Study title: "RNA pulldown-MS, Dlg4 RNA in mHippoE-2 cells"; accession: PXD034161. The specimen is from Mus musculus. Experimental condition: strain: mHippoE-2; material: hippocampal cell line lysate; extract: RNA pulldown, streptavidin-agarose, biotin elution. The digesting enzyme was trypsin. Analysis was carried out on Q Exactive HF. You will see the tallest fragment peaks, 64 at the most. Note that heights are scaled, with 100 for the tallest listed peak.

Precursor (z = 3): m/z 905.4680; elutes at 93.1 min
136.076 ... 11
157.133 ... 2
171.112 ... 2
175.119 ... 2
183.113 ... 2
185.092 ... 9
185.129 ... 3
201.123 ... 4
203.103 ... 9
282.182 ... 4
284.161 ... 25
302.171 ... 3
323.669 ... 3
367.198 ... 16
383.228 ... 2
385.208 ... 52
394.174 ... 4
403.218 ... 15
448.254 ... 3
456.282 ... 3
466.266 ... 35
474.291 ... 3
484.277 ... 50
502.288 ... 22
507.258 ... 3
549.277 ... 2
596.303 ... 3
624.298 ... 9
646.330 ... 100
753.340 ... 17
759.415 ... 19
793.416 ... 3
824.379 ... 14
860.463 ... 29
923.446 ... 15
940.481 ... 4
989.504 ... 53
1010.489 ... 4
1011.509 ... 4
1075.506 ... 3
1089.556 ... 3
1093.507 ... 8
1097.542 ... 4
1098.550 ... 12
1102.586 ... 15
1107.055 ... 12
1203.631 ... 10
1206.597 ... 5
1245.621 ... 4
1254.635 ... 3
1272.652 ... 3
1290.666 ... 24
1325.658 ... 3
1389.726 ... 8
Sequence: TTVTVPSDGGPIEAVSTIETLPSWTR (almost certain)
Chemical formula: C119H192N30O42
Theoretical neutral mass: 2713.3810 Da
Intensity explained: 72%
Cleavages seen: 14 of 25
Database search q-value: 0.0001
Source protein: Rac GTPase-activating protein 1 (Racgap1, Q9WVM1)
Precursor neutral mass: 2713.382 Da
Explained peaks:
136.076 ... 11 unknown
157.133 ... 2 unknown
171.112 ... 2 internal-AV
175.119 ... 2 y(1)
183.113 ... 2 internal-TV-H2O
185.092 ... 9 b(2)-H2O
185.129 ... 3 unknown
201.123 ... 4 internal-TV
203.103 ... 9 b(2)
282.182 ... 4 unknown
284.161 ... 25 b(3)-H2O
302.171 ... 3 b(3)
323.669 ... 3 y(5)++
367.198 ... 16 unknown
383.228 ... 2 unknown
385.208 ... 52 b(4)-H2O
394.174 ... 4 unknown
403.218 ... 15 b(4)
448.254 ... 3 unknown
456.282 ... 3 unknown
466.266 ... 35 unknown
474.291 ... 3 a(5)
484.277 ... 50 b(5)-H2O
502.288 ... 22 b(5)
507.258 ... 3 unknown
549.277 ... 2 y(4)
596.303 ... 3 unknown
624.298 ... 9 unknown
646.330 ... 100 y(5)
753.340 ... 17 unknown
759.415 ... 19 y(6)
793.416 ... 3 unknown
824.379 ... 14 unknown
860.463 ... 29 y(7)
923.446 ... 15 unknown
940.481 ... 4 unknown
989.504 ... 53 y(8)
1010.489 ... 4 unknown
1011.509 ... 4 unknown
1075.506 ... 3 unknown
1089.556 ... 3 unknown
1093.507 ... 8 unknown
1097.542 ... 4 unknown
1098.550 ... 12 y(21)-NH3++
1102.586 ... 15 y(9)
1107.055 ... 12 y(21)++
1203.631 ... 10 y(10)
1206.597 ... 5 unknown
1245.621 ... 4 unknown
1254.635 ... 3 unknown
1272.652 ... 3 y(11)-H2O
1290.666 ... 24 y(11)
1325.658 ... 3 b(14)
1389.726 ... 8 y(12)